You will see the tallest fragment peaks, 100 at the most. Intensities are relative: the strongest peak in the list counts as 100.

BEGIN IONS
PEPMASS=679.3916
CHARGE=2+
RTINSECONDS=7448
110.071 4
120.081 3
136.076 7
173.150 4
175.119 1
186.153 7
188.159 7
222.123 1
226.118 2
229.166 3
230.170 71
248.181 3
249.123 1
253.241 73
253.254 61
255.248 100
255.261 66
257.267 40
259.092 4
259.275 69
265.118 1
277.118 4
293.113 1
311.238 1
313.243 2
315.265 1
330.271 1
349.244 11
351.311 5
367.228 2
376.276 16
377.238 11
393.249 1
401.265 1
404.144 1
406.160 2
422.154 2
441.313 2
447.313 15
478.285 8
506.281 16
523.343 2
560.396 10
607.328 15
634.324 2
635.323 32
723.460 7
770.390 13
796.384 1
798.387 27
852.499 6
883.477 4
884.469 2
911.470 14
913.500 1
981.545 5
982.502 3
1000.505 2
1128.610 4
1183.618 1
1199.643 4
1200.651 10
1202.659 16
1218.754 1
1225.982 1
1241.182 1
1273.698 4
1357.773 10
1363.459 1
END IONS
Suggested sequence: [TMT6plex]-FEEYLAK[TMT6plex] 0.99
Mods: a TMT 6/10/11-plex tag on the N-terminus and a TMT 6/10/11-plex tag on K7; Elemental formula: C59[13C]8H102N10[15N]2O17; Calculated monoisotopic mass: 1356.7695 Da; Precursor error: -0.6 ppm; Matched intensity: 37%; Bonds covered: 6 of 6; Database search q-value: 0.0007; Source protein: 2-oxoglutarate dehydrogenase, mitochondrial (MGAL_10B090584, A0A8B6D0A9); Taxon: Mytilus galloprovincialis; Precursor neutral mass: 1356.769 Da; Residues the ladder does not order: none
Marked peaks:
whole tag: 230.170
b3: 635.323
b4: 798.387
b2: 506.281
y1: 376.276
a3: 607.328
y2: 447.313
b5: 911.470
a4: 770.390
a1: 349.244
b1: 377.238
y3: 560.396
p: 1357.773
a2: 478.285
Y immonium: 136.076
y4: 723.460
y5: 852.499
y6: 981.545
a5: 883.477
F immonium: 120.081
b6: 982.502
int(EEY): 422.154
int(EEY-H2O): 404.144

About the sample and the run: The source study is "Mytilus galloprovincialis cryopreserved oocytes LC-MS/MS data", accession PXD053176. Sample origin: Mytilus galloprovincialis. Experimental condition: material: oocytes; multiplexed conditions: seawater control, DMSO 1.5 M, ethylene glycol 1.5 M, each cryoprotectant with flash freezing or monitored slow freezing; fraction: 5. Protease for the digest: trypsin. Spectra from LTQ Orbitrap Elite.